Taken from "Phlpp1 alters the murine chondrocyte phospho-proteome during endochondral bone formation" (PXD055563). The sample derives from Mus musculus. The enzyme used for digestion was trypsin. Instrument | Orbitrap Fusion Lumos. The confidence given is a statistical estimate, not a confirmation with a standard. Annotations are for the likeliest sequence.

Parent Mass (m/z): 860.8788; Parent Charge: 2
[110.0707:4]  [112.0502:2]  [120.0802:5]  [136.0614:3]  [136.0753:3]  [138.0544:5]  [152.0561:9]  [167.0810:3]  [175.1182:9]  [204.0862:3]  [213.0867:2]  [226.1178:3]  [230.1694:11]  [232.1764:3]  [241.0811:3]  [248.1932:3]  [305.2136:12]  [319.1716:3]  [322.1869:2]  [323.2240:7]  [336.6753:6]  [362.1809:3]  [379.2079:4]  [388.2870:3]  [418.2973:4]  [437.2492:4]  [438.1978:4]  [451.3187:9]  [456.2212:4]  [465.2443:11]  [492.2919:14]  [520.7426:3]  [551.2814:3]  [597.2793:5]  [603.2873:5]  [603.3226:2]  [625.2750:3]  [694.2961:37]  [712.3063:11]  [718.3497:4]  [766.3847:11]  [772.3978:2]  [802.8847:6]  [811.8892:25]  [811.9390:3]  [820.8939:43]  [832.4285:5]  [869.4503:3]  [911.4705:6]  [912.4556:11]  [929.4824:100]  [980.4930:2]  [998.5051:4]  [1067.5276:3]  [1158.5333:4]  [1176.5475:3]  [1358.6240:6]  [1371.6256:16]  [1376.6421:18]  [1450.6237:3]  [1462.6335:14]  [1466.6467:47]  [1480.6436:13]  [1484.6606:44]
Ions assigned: 175.1182 -> y(1); 322.1869 -> y(2); 379.2079 -> y(3); 492.2919 -> y(4); 832.4285 -> y(7); 929.4824 -> y(8); 465.2443 -> b(1); 625.2750 -> b(2); 362.1809 -> y(3)-NH3; 603.3226 -> y(5)-H2O; 718.3497 -> y(6)-NH3; 911.4705 -> y(8)-H2O; 912.4556 -> y(8)-NH3; 998.5051 -> y(9)-H3PO4; 1158.5333 -> y(10)-H3PO4; 694.2961 -> b(3)-H3PO4; 437.2492 -> a(1); 597.2793 -> a(2); 811.8892 -> prec-H3PO4++; 438.1978 -> internal PPNE; 551.2814 -> internal PPNEL; 120.0802 -> immonium F; 305.2136 -> intact tag
Candidate sequences:
  [TMTpro]-C[Carbamidomethyl]C[Carbamidomethyl]S[Phospho]PPNELGFR: 0.99
Mods: a TMTpro tag on the N-terminus, carbamidomethylation on C1, carbamidomethylation on C2 and phosphorylation on S3
Calculated mass: 1719.7435 Da
Precursor mass error: -0.2 ppm
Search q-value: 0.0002
Taxon: Mus musculus
Order taken from the database: P5-E7